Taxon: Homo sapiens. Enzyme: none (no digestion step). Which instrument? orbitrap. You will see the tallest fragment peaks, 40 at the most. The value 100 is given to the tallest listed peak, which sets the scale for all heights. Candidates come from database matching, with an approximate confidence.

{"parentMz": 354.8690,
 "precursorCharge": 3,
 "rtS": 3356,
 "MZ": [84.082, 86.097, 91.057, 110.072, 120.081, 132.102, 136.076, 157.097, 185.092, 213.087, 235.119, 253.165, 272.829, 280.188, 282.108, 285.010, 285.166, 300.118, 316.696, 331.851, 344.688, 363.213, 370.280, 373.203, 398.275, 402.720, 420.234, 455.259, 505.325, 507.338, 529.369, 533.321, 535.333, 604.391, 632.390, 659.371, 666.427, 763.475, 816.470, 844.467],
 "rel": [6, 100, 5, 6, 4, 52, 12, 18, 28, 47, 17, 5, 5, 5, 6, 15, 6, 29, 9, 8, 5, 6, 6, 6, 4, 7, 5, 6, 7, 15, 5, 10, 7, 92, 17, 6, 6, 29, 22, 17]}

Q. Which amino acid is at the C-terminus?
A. That is leucine or isoleucine (L/I).

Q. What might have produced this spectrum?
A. SPDPHKGLVL [0.99]

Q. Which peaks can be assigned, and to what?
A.
Imm-K-17: 84.082
Imm-L/I: 86.097
Imm-H: 110.072
y1: 132.102
a2: 157.097
b2: 185.092
PD internal: 213.087
PH internal: 235.119
b3-18: 282.108
b3: 300.118
PHK internal: 363.213
KGLV internal: 398.275
PHKG internal: 420.234
y5: 529.369
PHKGL internal: 533.321
PHKGLV internal: 632.390
y6: 666.427
y7: 763.475

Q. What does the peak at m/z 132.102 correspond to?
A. At m/z 132.102: y1, corresponding to the last residue (L), charge 1+.

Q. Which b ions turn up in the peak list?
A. b2 and b3.